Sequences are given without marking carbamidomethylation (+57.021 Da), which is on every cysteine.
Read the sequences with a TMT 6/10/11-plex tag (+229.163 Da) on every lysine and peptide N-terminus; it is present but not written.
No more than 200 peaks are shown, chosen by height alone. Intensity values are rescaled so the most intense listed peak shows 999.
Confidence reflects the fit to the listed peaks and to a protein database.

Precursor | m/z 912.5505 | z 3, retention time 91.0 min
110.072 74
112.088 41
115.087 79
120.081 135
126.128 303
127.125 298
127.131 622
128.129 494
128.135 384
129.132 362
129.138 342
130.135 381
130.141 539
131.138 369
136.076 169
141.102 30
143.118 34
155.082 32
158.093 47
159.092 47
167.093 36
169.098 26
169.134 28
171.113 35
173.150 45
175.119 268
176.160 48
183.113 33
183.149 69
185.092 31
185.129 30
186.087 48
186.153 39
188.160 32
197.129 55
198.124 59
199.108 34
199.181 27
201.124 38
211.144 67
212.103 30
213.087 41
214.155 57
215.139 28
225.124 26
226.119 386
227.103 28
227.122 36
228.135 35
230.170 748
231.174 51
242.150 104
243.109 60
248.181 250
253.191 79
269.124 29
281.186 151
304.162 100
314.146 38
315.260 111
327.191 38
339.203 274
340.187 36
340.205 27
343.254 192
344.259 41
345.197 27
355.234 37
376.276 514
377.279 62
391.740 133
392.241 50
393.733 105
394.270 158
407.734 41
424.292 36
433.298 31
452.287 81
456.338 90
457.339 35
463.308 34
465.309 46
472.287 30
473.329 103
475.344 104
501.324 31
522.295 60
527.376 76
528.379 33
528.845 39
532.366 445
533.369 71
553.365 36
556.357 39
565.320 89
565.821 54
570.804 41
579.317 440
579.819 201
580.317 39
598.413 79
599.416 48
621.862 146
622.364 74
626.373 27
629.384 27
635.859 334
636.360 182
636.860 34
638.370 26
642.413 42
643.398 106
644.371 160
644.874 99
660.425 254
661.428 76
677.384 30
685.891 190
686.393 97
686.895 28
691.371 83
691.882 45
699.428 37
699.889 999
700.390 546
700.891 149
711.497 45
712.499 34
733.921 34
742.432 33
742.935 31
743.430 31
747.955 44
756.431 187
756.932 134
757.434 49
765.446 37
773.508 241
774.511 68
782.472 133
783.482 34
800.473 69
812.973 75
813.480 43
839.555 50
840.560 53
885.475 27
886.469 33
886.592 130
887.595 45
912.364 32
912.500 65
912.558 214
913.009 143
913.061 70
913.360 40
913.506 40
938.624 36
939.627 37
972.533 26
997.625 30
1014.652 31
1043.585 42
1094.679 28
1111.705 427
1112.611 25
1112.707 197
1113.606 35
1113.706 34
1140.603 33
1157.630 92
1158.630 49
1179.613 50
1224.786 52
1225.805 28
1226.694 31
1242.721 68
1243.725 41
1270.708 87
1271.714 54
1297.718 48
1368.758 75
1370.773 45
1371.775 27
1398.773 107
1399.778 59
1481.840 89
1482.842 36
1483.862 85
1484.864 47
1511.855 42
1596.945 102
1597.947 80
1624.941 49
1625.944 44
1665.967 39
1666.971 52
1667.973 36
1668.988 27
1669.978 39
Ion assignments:
112.088 imm. R-NH3
120.081 imm. F
126.128 tag reporter
127.125 tag reporter
127.131 tag reporter
128.129 tag reporter
128.135 tag reporter
129.132 tag reporter
129.138 tag reporter
130.135 tag reporter
130.141 tag reporter
131.138 tag reporter
141.102 int. AP-CO
158.093 int. QG-CO
169.098 int. AP
183.149 int. LP-CO
185.092 int. PD-CO
186.087 int. QG
198.124 int. PQ-CO
211.144 int. LP
213.087 int. PD
214.155 int. LQ-CO
226.119 int. PQ
227.122 int. PQ M+1
228.135 int. NL
230.170 tag ion
231.174 tag ion M+1
242.150 int. LQ
315.260 a(1)
339.203 int. LPQ
340.205 int. LPQ M+1
343.254 b(1)
344.259 b(1) M+1
355.234 int. LQI
376.276 y(1)
377.279 y(1) M+1
391.740 b(5)²⁺
392.241 b(5)²⁺ M+1
452.287 int. QILP
475.344 y(2)
522.295 b(7)²⁺
532.366 y(3)
533.369 y(3) M+1
553.365 b(3)-NH3
556.357 y(8)²⁺
570.804 b(8)-NH3²⁺
579.317 b(8)²⁺
579.819 b(8)²⁺ M+1
580.317 b(8)²⁺ M+2
635.859 b(9)²⁺
636.360 b(9)²⁺ M+1
636.860 b(9)²⁺ M+2
642.413 y(4)-H2O
643.398 y(4)-NH3
660.425 y(4)
661.428 y(4) M+1
691.371 b(10)-NH3²⁺
699.889 b(10)²⁺
700.390 b(10)²⁺ M+1
700.891 b(10)²⁺ M+2
756.431 b(11)²⁺
756.932 b(11)²⁺ M+1
757.434 b(11)²⁺ M+2
765.446 b(5)-NH3
773.508 y(5)
774.511 y(5) M+1
782.472 b(5)
783.482 b(5) M+1
812.973 b(12)²⁺
813.480 b(12)²⁺ M+1
886.592 y(6)
887.595 y(6) M+1
997.625 y(7)-NH3
1014.652 y(7)
1043.585 b(7)
1094.679 y(8)-NH3
1111.705 y(8)
1112.707 y(8) M+1
1113.706 y(8) M+2
1140.603 b(8)-NH3
1157.630 b(8)
1158.630 b(8) M+1
1224.786 y(9)
1242.721 a(9)
1243.725 a(9) M+1
1270.708 b(9)
1271.714 b(9) M+1
1370.773 a(10)
1371.775 a(10) M+1
1398.773 b(10)
1399.778 b(10) M+1
1483.862 a(11)
1484.864 a(11) M+1
1511.855 b(11)
1596.945 a(12)
1597.947 a(12) M+1
1624.941 b(12)
1625.944 b(12) M+1
Proposed sequence: IRAPDFNNLQILPQLLQGVK, near certain
Mods: only the fixed ones; Cleavages seen: 15 of 19; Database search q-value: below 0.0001; Protein match: NAD(P)H-quinone oxidoreductase subunit H (ndhH, Q31ME6); Position in protein: 355-374; Organism: Synechococcus elongatus; Observed mass: 2734.630 Da; Order taken from the database: R2-D5, F6-N7

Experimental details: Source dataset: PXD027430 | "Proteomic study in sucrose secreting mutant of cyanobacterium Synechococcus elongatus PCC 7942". Material from Synechococcus elongatus PCC 7942 = FACHB-805 was analysed. Conditions of this sample: strain: PCC 7942. Peptides were produced with trypsin as the protease. Mass spectrometer used: Q Exactive HF.